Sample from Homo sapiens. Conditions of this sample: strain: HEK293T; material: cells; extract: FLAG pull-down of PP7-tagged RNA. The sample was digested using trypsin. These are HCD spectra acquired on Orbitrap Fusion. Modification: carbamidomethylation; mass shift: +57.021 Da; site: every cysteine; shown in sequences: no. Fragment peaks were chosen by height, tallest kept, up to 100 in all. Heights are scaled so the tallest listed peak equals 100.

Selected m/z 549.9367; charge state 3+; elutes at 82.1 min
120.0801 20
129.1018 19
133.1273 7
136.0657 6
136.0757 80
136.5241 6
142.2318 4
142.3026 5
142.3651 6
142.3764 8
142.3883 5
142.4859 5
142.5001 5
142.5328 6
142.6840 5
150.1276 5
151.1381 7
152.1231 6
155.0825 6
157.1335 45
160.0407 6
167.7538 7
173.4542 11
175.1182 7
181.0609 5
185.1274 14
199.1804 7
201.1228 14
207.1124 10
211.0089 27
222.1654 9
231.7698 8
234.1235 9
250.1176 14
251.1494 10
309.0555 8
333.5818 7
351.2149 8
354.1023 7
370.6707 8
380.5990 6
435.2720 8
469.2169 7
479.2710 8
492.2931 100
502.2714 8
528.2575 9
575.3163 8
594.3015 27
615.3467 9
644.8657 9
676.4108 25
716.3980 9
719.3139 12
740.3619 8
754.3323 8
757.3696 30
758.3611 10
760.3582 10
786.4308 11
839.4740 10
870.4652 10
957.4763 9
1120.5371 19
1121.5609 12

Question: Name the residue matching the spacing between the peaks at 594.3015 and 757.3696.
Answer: The residue matching the gap of 163.0681 is tyrosine (Y), residue mass 163.0633.

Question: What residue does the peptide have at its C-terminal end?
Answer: The residue is lysine (K).

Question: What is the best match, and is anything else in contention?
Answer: NYLHYSLYDQAEK(+4)
ID confidence: secure

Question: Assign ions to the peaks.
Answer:
136.0757: imm Y
757.3696: y6
594.3015: y5
1120.5371: y9
250.1176: a2
758.3611: y12-H2O++
870.4652: y7
957.4763: y8
528.2575: b4
479.2710: y4
370.6707: y6-NH3++
351.2149: y3
133.1273: y1-H2O
151.1381: y1